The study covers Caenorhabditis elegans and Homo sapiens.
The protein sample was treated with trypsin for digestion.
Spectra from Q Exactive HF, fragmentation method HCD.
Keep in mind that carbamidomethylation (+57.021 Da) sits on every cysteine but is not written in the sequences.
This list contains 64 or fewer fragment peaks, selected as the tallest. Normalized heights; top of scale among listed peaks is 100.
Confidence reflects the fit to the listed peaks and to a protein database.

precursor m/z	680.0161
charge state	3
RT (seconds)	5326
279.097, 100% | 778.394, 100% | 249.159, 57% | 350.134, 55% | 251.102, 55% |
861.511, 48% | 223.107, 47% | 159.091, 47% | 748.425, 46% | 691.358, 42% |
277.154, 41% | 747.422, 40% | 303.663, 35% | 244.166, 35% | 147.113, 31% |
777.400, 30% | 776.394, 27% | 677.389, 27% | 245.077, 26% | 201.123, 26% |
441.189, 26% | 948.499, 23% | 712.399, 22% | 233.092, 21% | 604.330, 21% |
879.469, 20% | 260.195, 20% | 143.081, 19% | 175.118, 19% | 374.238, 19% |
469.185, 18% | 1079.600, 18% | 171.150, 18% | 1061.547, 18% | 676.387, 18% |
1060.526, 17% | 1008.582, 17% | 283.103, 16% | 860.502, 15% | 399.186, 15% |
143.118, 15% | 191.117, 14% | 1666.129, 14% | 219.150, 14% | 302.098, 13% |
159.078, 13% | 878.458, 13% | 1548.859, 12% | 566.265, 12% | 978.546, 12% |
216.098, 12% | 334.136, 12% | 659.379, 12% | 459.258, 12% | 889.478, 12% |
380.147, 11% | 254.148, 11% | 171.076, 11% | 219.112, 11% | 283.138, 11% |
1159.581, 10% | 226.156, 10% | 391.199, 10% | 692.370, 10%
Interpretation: YLVGGLSGVDEGLSSTENLK
Assignment confidence: highly likely
PTMs: none
Formula: C88H144N22O33
Theoretical neutral mass: 2037.0266 Da
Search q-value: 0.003
Protein match: Testis-expressed protein 10 (TEX10, Q9NXF1)
Residues: 299-318
Species: Homo sapiens
Neutral mass: 2037.026 Da
Order taken from the database: Y1-L2, V3-E11, G12-L13, T16-E17
Annotated peaks: y1 (147.113), y2 (260.195), y3 (374.238), y5 (604.330), y6 (691.358), y7 (778.394), y9 (948.499), b2 (277.154), y10-NH3 (1060.526), a2 (249.159), internal-DEG (302.098)
Likely also present: YDAFLASESLIK, charge 2, m/z 678.85; its peaks: b2 (279.097), b3 (350.134), y6 (676.387), y7 (747.422), y8 (860.502)